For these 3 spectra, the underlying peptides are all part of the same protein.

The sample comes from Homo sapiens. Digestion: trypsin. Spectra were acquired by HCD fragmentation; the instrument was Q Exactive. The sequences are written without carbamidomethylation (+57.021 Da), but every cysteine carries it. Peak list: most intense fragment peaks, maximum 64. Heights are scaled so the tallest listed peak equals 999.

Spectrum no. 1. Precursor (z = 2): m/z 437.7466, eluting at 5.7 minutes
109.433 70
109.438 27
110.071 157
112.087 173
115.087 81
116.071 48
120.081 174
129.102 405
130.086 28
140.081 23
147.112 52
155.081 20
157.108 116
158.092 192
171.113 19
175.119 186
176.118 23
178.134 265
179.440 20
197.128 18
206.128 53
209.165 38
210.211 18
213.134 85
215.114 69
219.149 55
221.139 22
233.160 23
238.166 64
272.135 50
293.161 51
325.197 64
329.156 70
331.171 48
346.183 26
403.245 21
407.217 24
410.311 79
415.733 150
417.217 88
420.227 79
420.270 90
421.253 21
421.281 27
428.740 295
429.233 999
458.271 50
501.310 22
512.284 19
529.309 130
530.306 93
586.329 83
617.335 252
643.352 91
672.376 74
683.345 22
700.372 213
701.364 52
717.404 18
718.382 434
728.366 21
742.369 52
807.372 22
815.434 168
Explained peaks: {"y1 +R": 175.119, "y4 +GGG": 346.183, "y5 +A": 417.217, "y6 +L": 530.306, "y7 +S": 617.335, "y8 +T": 718.382, "b4": 458.271, "b5 +A": 529.309, "b6 +G": 586.329, "b7 +G": 643.352, "b8 +G": 700.372, "y1-H2O": 157.108, "y1-NH3": 158.092, "y2-NH3": 215.114, "y3-NH3": 272.135, "y4-NH3": 329.156, "b5-NH3": 512.284, "b8-NH3": 683.345, "a5": 501.310, "a8": 672.376, "precursor-H2O^2": 428.740, "precursor-NH3^2": 429.233, "imm(R-NH3)": 112.087}
Leading candidate: RTSLAGGGR
Estimated confidence: very high

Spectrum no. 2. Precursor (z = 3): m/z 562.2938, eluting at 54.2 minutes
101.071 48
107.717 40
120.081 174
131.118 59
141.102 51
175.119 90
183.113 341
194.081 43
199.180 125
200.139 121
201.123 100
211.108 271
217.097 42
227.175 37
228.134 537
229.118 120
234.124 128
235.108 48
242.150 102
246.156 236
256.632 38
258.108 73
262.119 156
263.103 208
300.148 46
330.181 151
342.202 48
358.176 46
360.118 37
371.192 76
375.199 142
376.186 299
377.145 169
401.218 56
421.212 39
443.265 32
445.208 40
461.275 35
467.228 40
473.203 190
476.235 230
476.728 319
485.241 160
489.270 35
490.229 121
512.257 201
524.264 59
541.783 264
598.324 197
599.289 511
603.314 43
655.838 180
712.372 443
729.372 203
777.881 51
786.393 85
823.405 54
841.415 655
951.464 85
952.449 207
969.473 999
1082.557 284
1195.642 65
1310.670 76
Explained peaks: {"y1 +R": 175.119, "y2 +A": 246.156, "y4 +HE": 512.257, "y4^2": 256.632, "y5 +S": 599.289, "y5^2": 300.148, "y6 +L": 712.372, "y7 +E": 841.415, "y7^2": 421.212, "y8 +Q": 969.473, "y8^2": 485.241, "y9 +I": 1082.557, "y9^2": 541.783, "y10 +L": 1195.642, "y10^2": 598.324, "y12^2 +FD": 729.372, "y13^2 +N": 786.393, "b2 +LN": 228.134, "b3 +F": 375.199, "b4 +D": 490.229, "b5 +L": 603.314, "b11": 1310.670, "b11^2": 655.838, "y7-H2O": 823.405, "y8-H2O": 951.464, "y8-NH3": 952.449, "y8-H2O^2": 476.235, "y8-NH3^2": 476.728, "y13-NH3^2": 777.881, "b2-NH3": 211.108, "b3-NH3": 358.176, "b4-NH3": 473.203, "a2": 200.139, "LS-H2O internal": 183.113, "LI-CO internal": 199.180, "LS internal": 201.123, "LI internal": 227.175, "DL internal": 229.118, "NF-CO internal": 234.124, "FD-CO internal": 235.108, "IQ internal": 242.150, "QE internal": 258.108, "NF internal": 262.119, "FD internal": 263.103, "DLI internal": 342.202, "IQE internal": 371.192, "FDL internal": 376.186, "NFD internal": 377.145, "ELSH internal": 467.228, "FDLI internal": 489.270, "imm(Q)": 101.071, "imm(F)": 120.081}
Leading candidate: LNFDLIQELSHEAR
Estimated confidence: very high

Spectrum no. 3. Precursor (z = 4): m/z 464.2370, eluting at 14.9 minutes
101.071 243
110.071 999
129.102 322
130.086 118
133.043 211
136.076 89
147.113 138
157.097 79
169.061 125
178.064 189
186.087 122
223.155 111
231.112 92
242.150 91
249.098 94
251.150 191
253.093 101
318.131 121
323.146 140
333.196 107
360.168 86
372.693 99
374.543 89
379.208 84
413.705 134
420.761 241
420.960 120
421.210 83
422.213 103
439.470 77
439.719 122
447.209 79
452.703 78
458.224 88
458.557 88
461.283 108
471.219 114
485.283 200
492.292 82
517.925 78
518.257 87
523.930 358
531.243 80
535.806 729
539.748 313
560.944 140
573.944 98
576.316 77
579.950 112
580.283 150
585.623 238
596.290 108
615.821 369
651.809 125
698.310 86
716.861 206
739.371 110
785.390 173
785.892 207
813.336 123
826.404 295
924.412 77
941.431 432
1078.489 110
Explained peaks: {"y1 +K": 147.113, "y4 +RAS": 461.283, "y6 +YD": 739.371, "y7 +S": 826.404, "y7^2": 413.705, "y8 +D": 941.431, "y8^2": 471.219, "y9 +H": 1078.489, "y9^2": 539.748, "y9^3": 360.168, "y10^2 +L": 596.290, "y12^2 +LQ": 716.861, "y13^2 +H": 785.390, "y13^3": 523.930, "y15^3 +GQ": 585.623, "y15^4": 439.470, "b2 +VG": 157.097, "b4 +QH": 422.213, "y1-NH3": 130.086, "y8-NH3": 924.412, "y11-NH3^2": 651.809, "a2": 129.102, "GQ internal": 186.087, "HL-CO internal": 223.155, "LQ internal": 242.150, "HL internal": 251.150, "HD internal": 253.093, "GQH internal": 323.146, "QHL internal": 379.208, "HLQL internal": 492.292, "imm(Q)": 101.071, "imm(H)": 110.071, "imm(Y)": 136.076, "y15^4 M+1": 439.719, "y13^2 M+1": 785.892}
Leading candidate: VGQHLQLHDSYDRASK
Estimated confidence: very high

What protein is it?
Myosin-binding protein C, cardiac-type (MYBPC3, Q14896).

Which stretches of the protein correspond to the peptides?
VGQHLQLHDSYDRASK (203-218), RTSLAGGGR (273-281), LNFDLIQELSHEAR (821-834).

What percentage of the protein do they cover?
The sequence coverage is 39 of 1274 residues, equal to 3%.